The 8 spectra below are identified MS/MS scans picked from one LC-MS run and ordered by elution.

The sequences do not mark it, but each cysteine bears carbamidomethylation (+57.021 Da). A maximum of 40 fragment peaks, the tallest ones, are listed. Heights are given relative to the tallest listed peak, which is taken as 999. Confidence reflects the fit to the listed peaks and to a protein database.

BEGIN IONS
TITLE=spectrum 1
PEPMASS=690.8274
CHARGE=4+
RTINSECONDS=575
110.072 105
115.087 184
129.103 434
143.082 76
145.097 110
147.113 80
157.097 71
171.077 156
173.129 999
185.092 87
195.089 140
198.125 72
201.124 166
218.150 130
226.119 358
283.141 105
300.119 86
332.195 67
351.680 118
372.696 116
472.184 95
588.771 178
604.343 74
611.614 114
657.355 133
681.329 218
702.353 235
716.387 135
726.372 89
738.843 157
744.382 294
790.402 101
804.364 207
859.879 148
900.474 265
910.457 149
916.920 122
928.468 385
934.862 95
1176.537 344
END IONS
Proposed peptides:
1. IRLCNSPSPQMN[Deamidated]GKPCEGEARETK (probable)
Intensity explained: 61%
Neutral mass: 2759.280 Da
Order not shown by the fragments: I1-N5, P7-S8, P9-Q10, G13-K14, P15-E17, G18-E19, A20-T23
Fragment annotation: 129.10: y1-18 | 928.47: b8 | 226.12: int(PQ) | 1176.54: y10 | 744.38: b6 | 900.47: a8 | 681.33: y12(2+) | 804.36: y14(2+) | 588.77: y10(2+) | 738.84: y13(2+) | 910.46: b8-18 | 859.88: y15-17(2+) | 716.39: a6 | 657.36: b5 | 916.92: y16(2+) | 372.70: b6(2+) | 611.61: y16(3+) | 790.40: y7 | 472.18: int(PQMN[Deamidated]) | 726.37: b6-18 | 185.09: int(SP) | 147.11: y1 | 604.34: y5 | 198.13: int(PQ-28) | 157.10: int(SP-28)

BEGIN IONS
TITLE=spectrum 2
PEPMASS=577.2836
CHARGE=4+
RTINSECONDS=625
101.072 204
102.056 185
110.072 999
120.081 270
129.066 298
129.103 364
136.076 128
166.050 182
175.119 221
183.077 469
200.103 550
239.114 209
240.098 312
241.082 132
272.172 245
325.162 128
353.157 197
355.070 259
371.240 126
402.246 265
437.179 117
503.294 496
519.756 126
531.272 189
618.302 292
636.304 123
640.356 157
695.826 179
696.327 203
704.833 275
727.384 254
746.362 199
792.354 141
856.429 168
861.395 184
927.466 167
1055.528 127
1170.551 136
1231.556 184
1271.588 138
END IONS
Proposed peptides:
1. AQEQQSLIHTN[Deamidated]QAESHTAVGR (probable)
2. AQEQQSLIHTNQ[Deamidated]AESHTAVGR (unlikely)
The fragments leave the site open.
Intensity explained: 59%
Neutral mass: 2305.105 Da
Order not shown by the fragments: A1-Q2, E3-I8, A18-G20
Fragment annotation, assuming the first: 110.07: imm. H | 200.10: b2 | 503.29: y5 | 183.08: b2-17 | 704.83: y13(2+) | 402.25: y4 | 727.38: y7 | 175.12: y1 | 239.11: int(HT) | 101.07: imm. Q | 696.33: y13-18(2+) M+1 | 102.06: imm. E | 695.83: y13-18(2+) | 856.43: y8 | 927.47: y9 | 640.36: y6 | 1271.59: y12 | 1170.55: y11 | 1055.53: y10 | 519.76: y10-17(2+) | 636.30: y12(2+)

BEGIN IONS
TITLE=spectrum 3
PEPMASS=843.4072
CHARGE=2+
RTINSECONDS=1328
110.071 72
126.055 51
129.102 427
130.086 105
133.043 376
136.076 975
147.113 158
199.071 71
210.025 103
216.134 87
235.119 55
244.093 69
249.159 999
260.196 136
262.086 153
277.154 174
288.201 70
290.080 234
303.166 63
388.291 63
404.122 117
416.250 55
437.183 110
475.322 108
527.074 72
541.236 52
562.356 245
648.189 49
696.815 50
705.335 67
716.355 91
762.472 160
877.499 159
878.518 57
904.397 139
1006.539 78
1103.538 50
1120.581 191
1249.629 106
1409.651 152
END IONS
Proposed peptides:
1. YICENQ[Deamidated]DSISSKLK (confident)
Intensity explained: 86%
Neutral mass: 1684.800 Da
Order not shown by the fragments: Y1-I2, S8-I9
Fragment annotation: 249.16: a2 | 136.08: imm. Y | 129.10: y1-18 | 133.04: imm. C(cam) | 562.36: y5 | 290.08: int(CE) | 1120.58: y10 | 277.15: b2 | 762.47: y7 | 877.50: y8 | 147.11: y1 | 262.09: int(CE-28) | 1409.65: y12 | 260.20: y2 | 404.12: int(CEN) | 437.18: b3 | 475.32: y4 | 1249.63: y11 | 130.09: y1-17 | 216.13: int(SK) | 1006.54: y9 | 244.09: int(EN) | 705.34: y12(2+) | 388.29: y3 | 303.17: int(SSK) | 416.25: int(ISSK) | 696.82: y12-17(2+)

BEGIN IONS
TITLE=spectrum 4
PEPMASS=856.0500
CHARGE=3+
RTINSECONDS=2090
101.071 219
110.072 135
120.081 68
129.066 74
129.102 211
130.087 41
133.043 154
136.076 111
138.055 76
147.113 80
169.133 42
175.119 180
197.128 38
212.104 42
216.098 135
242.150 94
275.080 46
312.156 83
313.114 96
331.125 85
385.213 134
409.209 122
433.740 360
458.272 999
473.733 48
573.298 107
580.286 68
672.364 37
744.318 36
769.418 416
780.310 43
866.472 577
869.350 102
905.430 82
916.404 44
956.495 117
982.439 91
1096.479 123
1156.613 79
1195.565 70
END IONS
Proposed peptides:
1. GTQGVHCEINVDDCN[Deamidated]PPVDPVSR (probable)
2. GTQGVHCEINVDDCNPPVDPVSR via the M+1 peak (unlikely)
Either deamidation, or the instrument picked a heavier isotope.
Intensity explained: 70%
Neutral mass: 2565.128 Da
Order not shown by the fragments: G1-H6, C7-E8, V11-N15, P20-S22
Fragment annotation, assuming the first: 458.27: y4 | 866.47: y8 | 769.42: y7 | 433.74: y8(2+) | 101.07: imm. Q | 175.12: y1 | 133.04: imm. C(cam) | 110.07: imm. H | 385.21: y7(2+) | 1096.48: b10 | 409.21: int(N[Deamidated]PPV) | 573.30: y5 | 869.35: b8 | 982.44: b9 | 312.16: int(PVD) | 580.29: b6 | 169.13: int(PV-28) | 197.13: int(PV) | 672.36: y6

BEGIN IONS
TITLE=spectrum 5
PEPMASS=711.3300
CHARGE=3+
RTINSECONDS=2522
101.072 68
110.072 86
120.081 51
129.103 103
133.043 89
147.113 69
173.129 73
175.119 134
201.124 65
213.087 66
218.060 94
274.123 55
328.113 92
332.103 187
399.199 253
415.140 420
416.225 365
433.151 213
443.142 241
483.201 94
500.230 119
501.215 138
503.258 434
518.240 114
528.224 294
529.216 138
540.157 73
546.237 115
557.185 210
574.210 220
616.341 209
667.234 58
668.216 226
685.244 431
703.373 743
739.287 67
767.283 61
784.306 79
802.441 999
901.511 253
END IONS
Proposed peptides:
1. CGNTIPDDDNQVVSLSPGSR via the M+1 peak (probable)
Intensity explained: 79%
Neutral mass: 2130.968 Da (M+1 peak)
Order not shown by the fragments: C1-G2, P6-Q11, P17-S19
Fragment annotation: 802.44: y8 | 703.37: y7 | 503.26: y5 | 685.24: int(PDDDNQ) | 415.14: b4-18 | 416.23: y4 | 528.22: b5-18 | 901.51: y9 | 399.20: y4-17 | 443.14: int(PDDD) | 433.15: b4 | 557.19: int(PDDDN) | 616.34: y6 | 332.10: b3 | 175.12: y1 | 546.24: b5 | 518.24: a5 | 218.06: b2 | 328.11: int(PDD) | 133.04: a1 | 173.13: int(SL-28) | 101.07: imm. Q | 213.09: int(PD) | 201.12: int(SL)

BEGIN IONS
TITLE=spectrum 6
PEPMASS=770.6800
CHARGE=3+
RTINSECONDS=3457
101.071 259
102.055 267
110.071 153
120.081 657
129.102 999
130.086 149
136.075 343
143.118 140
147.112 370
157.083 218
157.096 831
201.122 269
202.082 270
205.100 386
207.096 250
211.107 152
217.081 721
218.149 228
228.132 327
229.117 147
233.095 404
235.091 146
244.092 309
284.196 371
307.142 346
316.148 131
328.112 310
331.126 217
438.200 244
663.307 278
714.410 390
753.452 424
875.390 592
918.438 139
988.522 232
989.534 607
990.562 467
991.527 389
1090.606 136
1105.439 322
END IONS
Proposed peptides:
1. VQTDAFVSNELDDPDDLQCK via the M+1 peak (probable)
Intensity explained: 40%
Neutral mass: 2309.018 Da (M+1 peak)
Order not shown by the fragments: V1-Q2, T3-L11, P14-D15, D16-Q18
Fragment annotation: 129.10: y1-18 | 120.08: imm. F | 875.39: y7 | 147.11: y1 | 307.14: y2 | 228.13: b2 | 1105.44: y9 | 328.11: int(DDP) | 663.31: y5 | 102.06: imm. E | 101.07: imm. Q | 438.20: y7(2+) | 331.13: int(SNE) | 211.11: b2-17 | 130.09: y1-17

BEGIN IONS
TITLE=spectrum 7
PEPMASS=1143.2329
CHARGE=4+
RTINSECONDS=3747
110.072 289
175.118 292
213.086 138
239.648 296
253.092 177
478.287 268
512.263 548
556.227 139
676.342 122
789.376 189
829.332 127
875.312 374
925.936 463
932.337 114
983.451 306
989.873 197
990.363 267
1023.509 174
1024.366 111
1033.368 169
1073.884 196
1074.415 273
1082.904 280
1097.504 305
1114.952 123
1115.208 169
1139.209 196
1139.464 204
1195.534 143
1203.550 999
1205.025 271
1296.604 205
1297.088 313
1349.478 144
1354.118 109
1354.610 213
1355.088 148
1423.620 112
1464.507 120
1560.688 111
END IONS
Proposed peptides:
1. DSDGDGRGDACKDDFDHDSVPDIDDICPENVDISETDFRR (probable)
Intensity explained: 77%
Neutral mass: 4568.902 Da
Order not shown by the fragments: D1-D9, A10-D13, F15-H17, P21-D22, I23-D24, I26-C27, P28-E29, N30-D32, I33-D37, F38-R39
Fragment annotation: 1203.55: y20(2+) | 512.26: y8(2+) | 925.94: y15(2+) | 875.31: b9 | 983.45: y16(2+) | 1097.50: y18(2+) | 239.65: y3(2+) | 175.12: y1 | 110.07: imm. H | 1082.90: b20(2+) | 1074.42: b20-17(2+) | 478.29: y3 | 1354.61: y23(2+) M+1 | 1296.60: y22(2+) | 989.87: b18(2+) | 1073.88: b20-18(2+) | 789.38: y13(2+) | 253.09: int(DH) | 1023.51: y8 | 1033.37: b19(2+) | 1349.48: b13 | 556.23: int(PDIDD) | 213.09: int(PD) | 676.34: y11(2+) | 1464.51: b14 | 932.34: b17(2+) | 1024.37: b19-18(2+) | 1354.12: y23(2+)

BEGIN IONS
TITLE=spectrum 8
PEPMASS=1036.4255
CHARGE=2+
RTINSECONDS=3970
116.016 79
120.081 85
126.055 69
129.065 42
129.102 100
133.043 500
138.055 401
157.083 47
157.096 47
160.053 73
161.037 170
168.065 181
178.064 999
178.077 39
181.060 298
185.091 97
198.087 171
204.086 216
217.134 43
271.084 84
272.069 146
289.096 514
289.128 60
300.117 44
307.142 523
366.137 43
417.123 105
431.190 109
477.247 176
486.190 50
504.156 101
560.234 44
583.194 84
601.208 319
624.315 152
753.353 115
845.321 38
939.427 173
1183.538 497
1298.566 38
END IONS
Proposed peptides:
1. CQPSN[Deamidated]GEDPFGEEFGICK (probable)
Intensity explained: 55%
Neutral mass: 2070.836 Da
Order not shown by the fragments: C1-Q2, P3-E7, P9-F10, G11-E12, G15-I16, C17-K18
Fragment annotation: 307.14: y2 | 289.10: b2 | 133.04: a1 | 1183.54: y10 | 601.21: int(PSN[Deamidated]GED) | 477.25: y4 | 939.43: y8 | 624.32: y5 | 272.07: b2-17 | 753.35: y6 | 431.19: int(PFGE) | 417.12: int(N[Deamidated]GED) | 129.10: y1-18 | 185.09: int(PS) | 120.08: imm. F | 271.08: b2-18 | 157.10: int(PS-28) | 560.23: int(PFGEE) | 300.12: int(PSN[Deamidated]) | 1298.57: y11

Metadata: The sample derives from Homo sapiens. Culture supernatant (secretome) of primary HUVECs, protein digestion, shotgun LC-MS/MS on a Q Exactive orbitrap. The sample: strain: HUVEC (primary human umbilical vein endothelial cells); treatment: untreated; method: shotgun LC-MS/MS, Q Exactive. Digestion: trypsin. Fragmentation mode: HCD.